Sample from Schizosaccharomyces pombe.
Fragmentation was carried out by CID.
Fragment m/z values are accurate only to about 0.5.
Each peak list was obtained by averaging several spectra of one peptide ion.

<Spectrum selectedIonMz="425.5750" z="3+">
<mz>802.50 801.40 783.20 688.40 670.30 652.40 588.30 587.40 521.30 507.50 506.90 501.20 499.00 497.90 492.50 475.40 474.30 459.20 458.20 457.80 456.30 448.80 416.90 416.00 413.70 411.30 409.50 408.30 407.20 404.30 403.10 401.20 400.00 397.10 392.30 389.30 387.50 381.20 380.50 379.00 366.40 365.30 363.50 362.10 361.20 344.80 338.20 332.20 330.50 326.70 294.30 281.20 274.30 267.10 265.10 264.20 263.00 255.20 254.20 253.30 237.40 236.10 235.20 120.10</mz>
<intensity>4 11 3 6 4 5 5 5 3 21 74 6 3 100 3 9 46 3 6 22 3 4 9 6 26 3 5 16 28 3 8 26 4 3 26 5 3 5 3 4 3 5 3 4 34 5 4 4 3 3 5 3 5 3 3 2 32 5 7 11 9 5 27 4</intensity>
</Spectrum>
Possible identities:
- DFPVGATLLSVR, almost certain, 99%
PTMs: none
Elemental formula: C58H95N15O17
Theoretical neutral mass: 1273.7030 Da
Intensity explained: 60%
Bond coverage: 3 of 11
Source protein: Non-selective voltage-gated ion channel (por1, Q9P544)
Residues: 20-31
Annotated peaks: y3 = 361.20, y4 = 474.30, y10^2 = 506.90, b2 = 263.00, b8 = 801.40, b8^2 = 401.20, b9^2 = 457.80, y4-H2O = 456.30, y10-H2O^2 = 497.90, b8-H2O^2 = 392.30, a2 = 235.20, a3 = 332.20, F immonium = 120.10, y3 iso1 = 362.10, y4 iso1 = 475.40, b8 iso1 = 802.50